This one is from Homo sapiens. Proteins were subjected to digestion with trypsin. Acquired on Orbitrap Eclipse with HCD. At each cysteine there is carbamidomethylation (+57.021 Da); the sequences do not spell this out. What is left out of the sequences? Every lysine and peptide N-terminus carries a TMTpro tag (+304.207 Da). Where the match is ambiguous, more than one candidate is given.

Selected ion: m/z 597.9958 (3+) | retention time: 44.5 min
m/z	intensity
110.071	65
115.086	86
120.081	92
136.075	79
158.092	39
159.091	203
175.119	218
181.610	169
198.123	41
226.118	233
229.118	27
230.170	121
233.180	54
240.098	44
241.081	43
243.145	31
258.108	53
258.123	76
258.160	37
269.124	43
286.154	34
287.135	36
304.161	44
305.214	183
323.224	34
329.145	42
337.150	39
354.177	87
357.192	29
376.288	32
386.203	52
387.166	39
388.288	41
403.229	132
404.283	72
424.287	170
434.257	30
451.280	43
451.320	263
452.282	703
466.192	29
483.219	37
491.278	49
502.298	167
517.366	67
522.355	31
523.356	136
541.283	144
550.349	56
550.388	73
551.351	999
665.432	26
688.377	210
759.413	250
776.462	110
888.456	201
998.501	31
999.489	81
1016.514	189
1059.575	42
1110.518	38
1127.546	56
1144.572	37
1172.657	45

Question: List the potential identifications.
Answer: FVPQQEAWVVER (near certain)

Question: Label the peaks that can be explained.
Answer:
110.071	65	?
115.086	86	?
120.081	92	immonium F
136.075	79	?
158.092	39	y_1-NH3
159.091	203	immonium W
175.119	218	y_1
181.610	169	?
198.123	41	int PQ-CO
226.118	233	int PQ
229.118	27	int VE
230.170	121	?
233.180	54	?
240.098	44	int QE-H2O
241.081	43	?
243.145	31	?
258.108	53	int QE
258.123	76	int AW
258.160	37	?
269.124	43	?
286.154	34	y_2-H2O
287.135	36	y_2-NH3
304.161	44	y_2
305.214	183	cleaved tag
323.224	34	?
329.145	42	int QEA
337.150	39	?
354.177	87	int PQQ
357.192	29	int AWV
376.288	32	?
386.203	52	y_3-NH3
387.166	39	int EAW
388.288	41	?
403.229	132	y_3
404.283	72	?
424.287	170	a_1
434.257	30	?
451.280	43	?
451.320	263	?
452.282	703	b_1
466.192	29	?
483.219	37	int PQQE
491.278	49	?
502.298	167	y_4
517.366	67	?
522.355	31	?
523.356	136	a_2
541.283	144	?
550.349	56	?
550.388	73	?
551.351	999	b_2
665.432	26	?
688.377	210	y_5
759.413	250	y_6
776.462	110	b_4
888.456	201	y_7
998.501	31	y_8-H2O
999.489	81	y_8-NH3
1016.514	189	y_8
1059.575	42	?
1110.518	38	?
1127.546	56	y_9-NH3
1144.572	37	y_9
1172.657	45	?

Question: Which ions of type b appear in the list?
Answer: b1, b2 and b4.

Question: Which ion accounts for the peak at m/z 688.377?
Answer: At m/z 688.377 the ion is y_5, which denotes the last 5 residues (WVVER), charge 1+.

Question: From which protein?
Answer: Stomatin-like protein 2, mitochondrial (STOML2, Q9UJZ1), residues 40 to 51.

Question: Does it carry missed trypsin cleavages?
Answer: Zero missed sites.